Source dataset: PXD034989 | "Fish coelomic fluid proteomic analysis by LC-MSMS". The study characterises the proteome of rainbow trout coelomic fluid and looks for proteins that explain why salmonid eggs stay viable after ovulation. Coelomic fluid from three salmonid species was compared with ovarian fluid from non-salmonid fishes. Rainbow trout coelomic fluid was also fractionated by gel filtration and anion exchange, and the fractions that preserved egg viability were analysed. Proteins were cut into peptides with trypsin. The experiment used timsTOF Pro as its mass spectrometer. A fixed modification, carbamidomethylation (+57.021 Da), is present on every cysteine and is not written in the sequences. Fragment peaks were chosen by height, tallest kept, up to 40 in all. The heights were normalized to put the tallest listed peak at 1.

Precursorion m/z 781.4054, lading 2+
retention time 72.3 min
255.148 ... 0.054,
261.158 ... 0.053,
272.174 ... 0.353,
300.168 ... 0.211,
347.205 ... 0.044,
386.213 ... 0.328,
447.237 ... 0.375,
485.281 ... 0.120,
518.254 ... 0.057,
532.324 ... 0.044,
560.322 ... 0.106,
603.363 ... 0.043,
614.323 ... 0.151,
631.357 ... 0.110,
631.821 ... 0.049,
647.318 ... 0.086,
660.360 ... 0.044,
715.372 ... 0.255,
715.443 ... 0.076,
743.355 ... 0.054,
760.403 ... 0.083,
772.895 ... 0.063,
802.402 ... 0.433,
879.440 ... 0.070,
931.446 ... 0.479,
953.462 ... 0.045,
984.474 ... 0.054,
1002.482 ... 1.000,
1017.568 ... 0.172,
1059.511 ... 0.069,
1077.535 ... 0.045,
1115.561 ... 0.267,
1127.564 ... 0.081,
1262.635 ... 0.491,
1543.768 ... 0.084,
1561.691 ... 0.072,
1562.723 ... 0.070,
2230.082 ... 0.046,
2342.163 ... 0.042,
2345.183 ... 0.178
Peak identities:
- y4, 386.213
- y5 +V, 485.281
- y6 +E, 614.323
- y7 +T, 715.372
- y8 +S, 802.402
- y9 +E, 931.446
- y10 +A, 1002.482
- y11 +I, 1115.561
- y12 +F, 1262.635
- y12++, 631.821
- b2 +WI, 300.168
- b3 +F, 447.237
- b4 +I, 560.322
- b5 +A, 631.357
- b6 +E, 760.403
- y10-H2O, 984.474
- b9-H2O, 1059.511
- a2, 272.174
- a4, 532.324
- a5, 603.363
- precursor-NH3++, 772.895
- internal IF, 261.158
Top hit: WIFIAESTEVPGGR
Probability correct: 99%
Modifications: none; Chemical formula: C72H108N18O21; Mass error: +1.7 ppm; Share of listed intensity explained: 80%; Bonds covered: 9 of 13; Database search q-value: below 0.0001